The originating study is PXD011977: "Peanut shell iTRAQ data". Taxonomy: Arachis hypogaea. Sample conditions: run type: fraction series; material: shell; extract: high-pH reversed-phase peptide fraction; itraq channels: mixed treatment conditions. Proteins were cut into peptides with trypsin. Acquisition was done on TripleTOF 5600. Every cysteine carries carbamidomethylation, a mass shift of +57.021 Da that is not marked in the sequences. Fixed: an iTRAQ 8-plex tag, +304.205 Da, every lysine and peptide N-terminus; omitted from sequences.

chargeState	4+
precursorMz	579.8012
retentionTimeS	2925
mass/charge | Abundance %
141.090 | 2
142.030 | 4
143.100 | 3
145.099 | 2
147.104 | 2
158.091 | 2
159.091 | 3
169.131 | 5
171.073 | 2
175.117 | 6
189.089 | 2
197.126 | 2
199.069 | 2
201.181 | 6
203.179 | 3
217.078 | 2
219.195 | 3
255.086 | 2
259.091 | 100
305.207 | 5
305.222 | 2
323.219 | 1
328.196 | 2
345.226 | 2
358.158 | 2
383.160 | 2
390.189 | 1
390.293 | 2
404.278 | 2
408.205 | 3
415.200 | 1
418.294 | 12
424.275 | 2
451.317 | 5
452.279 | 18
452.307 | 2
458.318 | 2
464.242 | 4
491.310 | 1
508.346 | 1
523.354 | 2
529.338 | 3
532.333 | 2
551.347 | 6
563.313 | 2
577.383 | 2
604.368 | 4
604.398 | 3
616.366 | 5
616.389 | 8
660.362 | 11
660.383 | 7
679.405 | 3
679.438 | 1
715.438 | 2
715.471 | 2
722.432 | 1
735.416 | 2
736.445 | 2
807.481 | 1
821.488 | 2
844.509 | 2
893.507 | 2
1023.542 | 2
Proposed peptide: IWMFSGDTDSVIPVTSTR (low, 45%); else IWMFSGDTDSVLPVTSTR (low, 45%)
The sequence fits with Ile and with Leu.
Peak identities (top candidate): y1-NH3 = 158.091, imm W = 159.091, y1 = 175.117, a1 = 390.293, b1 = 418.294, y4 = 464.242, y5 = 563.313, b2 = 604.368, y6 = 660.362, b3 = 735.416